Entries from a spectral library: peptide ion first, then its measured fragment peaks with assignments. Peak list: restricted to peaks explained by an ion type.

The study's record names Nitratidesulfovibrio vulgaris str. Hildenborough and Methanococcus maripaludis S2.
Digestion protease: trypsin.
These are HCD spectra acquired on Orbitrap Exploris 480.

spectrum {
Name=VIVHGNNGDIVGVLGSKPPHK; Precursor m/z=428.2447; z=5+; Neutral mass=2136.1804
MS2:
906.445 : 1.000 [b9]
510.304 : 0.836 [y10++]
129.102 : 0.756 [y1-H2O]
432.259 : 0.659 [y8++]
750.427 : 0.579 [y7]
478.277 : 0.528 [y4]
453.726 : 0.485 [b9++]
185.165 : 0.343 [a2]
375.717 : 0.281 [y7++]
757.406 : 0.266 [b16-H2O++]
863.511 : 0.241 [y8]
157.097 : 0.192 [int. VG]
559.840 : 0.191 [y11++]
213.160 : 0.175 [b2]
147.113 : 0.153 [y1]
501.294 : 0.142 [y10-H2O++]
423.255 : 0.124 [y8-H2O++]
693.412 : 0.107 [y6]
396.217 : 0.096 [b8++]
256.169 : 0.082 [int. VGV]
110.072 : 0.067 [immonium H]
481.798 : 0.064 [y9++]
130.087 : 0.060 [y1-NH3]
270.184 : 0.060 [int. IVG]
759.427 : 0.059 [y15++]
381.230 : 0.056 [y3]
}
Probability: 99%

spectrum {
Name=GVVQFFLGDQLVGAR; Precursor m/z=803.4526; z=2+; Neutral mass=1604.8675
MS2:
815.442 : 1.000 [y8]
1075.596 : 0.770 [y10]
928.526 : 0.646 [y9]
1222.665 : 0.595 [y11]
228.136 : 0.373 [int. VQ]
303.179 : 0.281 [y3]
643.392 : 0.268 [y6]
129.103 : 0.198 [a2]
256.167 : 0.187 [b3]
157.098 : 0.167 [b2]
1350.723 : 0.165 [y12]
758.423 : 0.156 [y7]
120.081 : 0.149 [immonium F]
402.247 : 0.101 [y4]
667.361 : 0.096 [y12-H2O++ 13C]
175.120 : 0.095 [y1]
1333.705 : 0.093 [y12-NH3]
666.860 : 0.087 [y12-H2O++]
101.071 : 0.085 [immonium Q]
276.136 : 0.084 [int. QF]
531.294 : 0.076 [b5]
384.225 : 0.069 [b4]
248.140 : 0.057 [int. QF-CO]
678.365 : 0.045 [b6]
503.300 : 0.044 [a5]
295.146 : 0.042 [int. FF]
626.362 : 0.039 [y6-NH3]
514.267 : 0.038 [b5-NH3]
246.157 : 0.033 [y2]
267.151 : 0.025 [int. FF-CO]
798.416 : 0.024 [y8-NH3]
}
Probability: 90%

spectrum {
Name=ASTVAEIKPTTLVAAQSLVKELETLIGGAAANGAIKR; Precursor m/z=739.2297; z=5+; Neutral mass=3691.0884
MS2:
985.555 : 1.000 [y11]
493.281 : 0.858 [y11++]
549.824 : 0.629 [y12++]
242.115 : 0.546 [b3-H2O]
729.440 : 0.413 [y7]
800.477 : 0.400 [y8]
794.461 : 0.370 [y24+++]
928.536 : 0.286 [y10]
658.398 : 0.284 [y6]
771.113 : 0.284 [y23+++ 13C]
173.129 : 0.280 [int. TV-CO]
464.771 : 0.273 [y10++]
827.482 : 0.267 [y25+++]
1098.643 : 0.267 [y12]
964.902 : 0.264 [y29+++]
906.526 : 0.226 [y18++]
341.182 : 0.206 [b4-H2O]
400.742 : 0.178 [y8++]
747.429 : 0.169 [y22+++ 13C]
159.077 : 0.164 [b2]
704.411 : 0.162 [y21+++]
131.082 : 0.156 [a2]
770.783 : 0.155 [y23+++]
359.193 : 0.144 [b4]
201.124 : 0.132 [int. TV]
544.358 : 0.132 [y5]
871.516 : 0.124 [y9]
956.056 : 0.123 [y19++]
721.403 : 0.120 [y15++]
656.893 : 0.117 [y14++]
1081.590 : 0.107 [b11-H2O]
260.124 : 0.107 [b3]
606.369 : 0.105 [y13++]
183.114 : 0.103 [int. TV-H2O]
1191.178 : 0.099 [y24++]
747.099 : 0.094 [y22+++]
175.120 : 0.091 [y1]
436.260 : 0.090 [y9++]
171.114 : 0.086 [int. VA]
}
Probability: 99%

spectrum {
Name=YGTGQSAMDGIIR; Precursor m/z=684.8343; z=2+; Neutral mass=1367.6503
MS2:
862.447 : 1.000 [y8]
775.415 : 0.430 [y7]
1047.529 : 0.404 [y10]
704.377 : 0.359 [y6]
458.309 : 0.307 [y4]
136.076 : 0.268 [immonium Y]
221.093 : 0.202 [b2]
990.506 : 0.195 [y9]
573.336 : 0.181 [y5]
1205.595 : 0.135 [y12]
675.830 : 0.109 [prec-H2O++]
1148.578 : 0.104 [y11]
322.140 : 0.101 [b3]
175.119 : 0.093 [y1]
159.077 : 0.073 [int. GT]
288.204 : 0.073 [y2]
594.299 : 0.071 [y12-H2O++]
486.749 : 0.071 [y9-H2O++]
973.476 : 0.066 [y9-NH3]
565.783 : 0.063 [y11-H2O++]
101.071 : 0.059 [immonium Q]
1030.496 : 0.052 [y10-NH3]
361.150 : 0.052 [b4-H2O]
193.097 : 0.051 [a2]
186.087 : 0.051 [int. GQ]
287.135 : 0.048 [int. TGQ]
379.165 : 0.046 [b4]
489.212 : 0.044 [b5-H2O]
507.222 : 0.043 [b5]
844.442 : 0.034 [y8-H2O]
344.157 : 0.033 [int. GTGQ]
490.195 : 0.031 [b5-NH3]
594.792 : 0.030 [y12-NH3++]
269.126 : 0.023 [int. TGQ-H2O]
1029.517 : 0.021 [y10-H2O]
294.146 : 0.020 [a3]
}
Probability: 99%

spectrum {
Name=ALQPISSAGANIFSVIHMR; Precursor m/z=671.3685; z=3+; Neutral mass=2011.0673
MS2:
101.071 : 1.000 [immonium Q]
889.475 : 0.782 [y7]
850.455 : 0.661 [y16++]
157.134 : 0.655 [a2]
742.405 : 0.576 [y6]
185.129 : 0.464 [b2]
183.150 : 0.422 [int. PI-CO]
1244.662 : 0.401 [y11]
443.220 : 0.359 [y3]
1116.599 : 0.336 [y9]
556.305 : 0.333 [y4]
745.384 : 0.311 [y14++]
1489.768 : 0.281 [y14]
313.188 : 0.258 [b3]
211.145 : 0.210 [int. PI]
1002.560 : 0.190 [y8]
120.081 : 0.179 [immonium F]
298.178 : 0.174 [int. PIS]
1315.694 : 0.154 [y12]
655.374 : 0.140 [y5]
1187.640 : 0.138 [y10]
1402.726 : 0.135 [y13]
841.947 : 0.128 [y16-NH3++]
306.160 : 0.120 [y2]
175.120 : 0.107 [y1]
905.980 : 0.102 [y17-H2O++ 13C]
701.869 : 0.101 [y13++]
841.444 : 0.098 [y16-H2O++]
658.354 : 0.097 [y12++]
242.151 : 0.096 [int. LQ]
905.476 : 0.083 [y17-H2O++]
801.923 : 0.080 [y15++]
622.833 : 0.073 [y11++]
456.246 : 0.070 [int. PISSA]
385.207 : 0.065 [int. PISS]
567.307 : 0.058 [y16+++]
}
Probability: 99%